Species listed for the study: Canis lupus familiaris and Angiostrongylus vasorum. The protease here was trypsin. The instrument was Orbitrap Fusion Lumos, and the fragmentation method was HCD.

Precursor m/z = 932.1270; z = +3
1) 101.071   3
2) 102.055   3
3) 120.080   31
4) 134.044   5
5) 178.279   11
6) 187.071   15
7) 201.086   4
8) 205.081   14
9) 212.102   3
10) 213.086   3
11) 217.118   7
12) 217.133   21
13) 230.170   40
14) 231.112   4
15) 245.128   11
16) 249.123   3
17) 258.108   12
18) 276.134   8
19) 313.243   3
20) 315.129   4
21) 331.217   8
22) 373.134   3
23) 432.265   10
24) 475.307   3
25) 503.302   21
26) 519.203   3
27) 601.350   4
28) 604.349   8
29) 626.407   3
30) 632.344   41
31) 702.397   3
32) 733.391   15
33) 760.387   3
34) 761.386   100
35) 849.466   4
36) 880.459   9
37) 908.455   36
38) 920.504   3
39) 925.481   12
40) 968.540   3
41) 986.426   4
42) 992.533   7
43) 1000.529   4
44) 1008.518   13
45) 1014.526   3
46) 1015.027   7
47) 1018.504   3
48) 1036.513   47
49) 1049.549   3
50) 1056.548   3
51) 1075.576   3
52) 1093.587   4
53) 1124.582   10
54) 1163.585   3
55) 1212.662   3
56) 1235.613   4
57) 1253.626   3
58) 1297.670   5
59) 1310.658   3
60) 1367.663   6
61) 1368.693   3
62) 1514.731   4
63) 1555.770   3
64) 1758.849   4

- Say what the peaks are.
  101.071 = Imm-Q, 102.055 = Imm-E, 120.080 = Imm-F, 134.044 = y1, 187.071 = y2-H2O, 201.086 = internal-AE, 205.081 = y2, 217.133 = internal-PF-CO, 230.170 = whole tag, 231.112 = internal-TF-H2O, 245.128 = internal-PF, 249.123 = internal-TF, 258.108 = internal-AGE, 276.134 = internal-FQ, 315.129 = internal-GAGE, 331.217 = b1, 373.134 = y4-H2O, 432.265 = b2, 475.307 = a3, 503.302 = b3, 519.203 = y6, 601.350 = internal-NEK[TMT6plex], 604.349 = a4, 632.344 = b4, 702.397 = internal-NEK[TMT6plex]T, 733.391 = a5, 761.386 = b5, 880.459 = a6, 908.455 = b6, 992.533 = internal-PFFNEK[TMT6plex], 1008.518 = a7, 1014.526 = b13++, 1018.504 = b7-H2O, 1036.513 = b7, 1124.582 = y9, 1235.613 = y10-H2O, 1253.626 = y10, 1367.663 = y11, 1514.731 = y12, 1758.849 = y14

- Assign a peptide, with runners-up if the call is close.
  [TMT6plex]-TTAEEFQPFFNEK[TMT6plex]TFGAGEAD
ID confidence: firm

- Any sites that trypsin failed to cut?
  n = 1; after K13.

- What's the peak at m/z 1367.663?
  m/z 1367.663, ion y11, the last 11 residues (NEKTFGAGEAD), charge 1+.

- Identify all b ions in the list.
  b1, b2, b3, b4, b5, b6, b7 and b13.

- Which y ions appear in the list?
  y1, y2, y6, y9, y10, y11, y12 and y14.